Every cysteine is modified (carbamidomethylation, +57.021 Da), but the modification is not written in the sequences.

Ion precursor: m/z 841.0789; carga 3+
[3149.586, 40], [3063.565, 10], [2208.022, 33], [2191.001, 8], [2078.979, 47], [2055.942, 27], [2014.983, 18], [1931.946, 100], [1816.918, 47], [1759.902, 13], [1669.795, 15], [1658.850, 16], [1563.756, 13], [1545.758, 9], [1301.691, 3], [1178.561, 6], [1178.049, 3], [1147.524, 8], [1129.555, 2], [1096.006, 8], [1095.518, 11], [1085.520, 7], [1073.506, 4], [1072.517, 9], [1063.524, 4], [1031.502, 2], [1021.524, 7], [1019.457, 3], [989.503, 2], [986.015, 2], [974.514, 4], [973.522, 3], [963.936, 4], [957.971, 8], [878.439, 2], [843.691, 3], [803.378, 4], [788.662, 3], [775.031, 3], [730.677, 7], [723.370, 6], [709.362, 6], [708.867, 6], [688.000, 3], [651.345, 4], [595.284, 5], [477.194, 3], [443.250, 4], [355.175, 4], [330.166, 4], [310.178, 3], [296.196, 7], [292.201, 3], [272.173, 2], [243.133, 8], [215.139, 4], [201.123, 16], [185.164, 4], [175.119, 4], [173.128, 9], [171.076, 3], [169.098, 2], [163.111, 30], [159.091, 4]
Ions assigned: {"175.119": "y(1)", "595.284": "y(4)", "973.522": "y(7)", "1301.691": "y(10)", "708.867": "y(11) 2+", "1545.758": "y(12)", "1658.850": "y(13)", "1759.902": "y(14)", "1816.918": "y(15)", "1931.946": "y(16)", "2078.979": "y(17)", "2208.022": "y(18)", "201.123": "b(2)", "443.250": "b(4)", "957.971": "y(16)-NH3 2+", "2014.983": "y(17)-CH4SO", "2191.001": "y(18)-NH3", "1095.518": "y(18)-H2O 2+", "1096.006": "y(18)-NH3 2+", "296.196": "b(3)-H2O", "173.128": "a(2)", "215.139": "internal TL", "243.133": "internal IE", "330.166": "internal SIE", "709.362": "y(11) 2+ iso1"}
Potential peptides:
* ISIEM(ox)N(deam)GTLEDQLSHLKQYER (fairly confident)
Formula: C107H173N29O39S
Error: -0.7 ppm
Backbone bonds with an ion: 13 of 20
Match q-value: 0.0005
Organism: Homo sapiens

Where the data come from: Source organism: Homo sapiens. The sample: material: kidney glomeruli (laser-microdissected, FFPE biopsy); clinical group: primary focal segmental glomerulosclerosis. Proteolysis was carried out with trypsin. Instrument used: Q Exactive.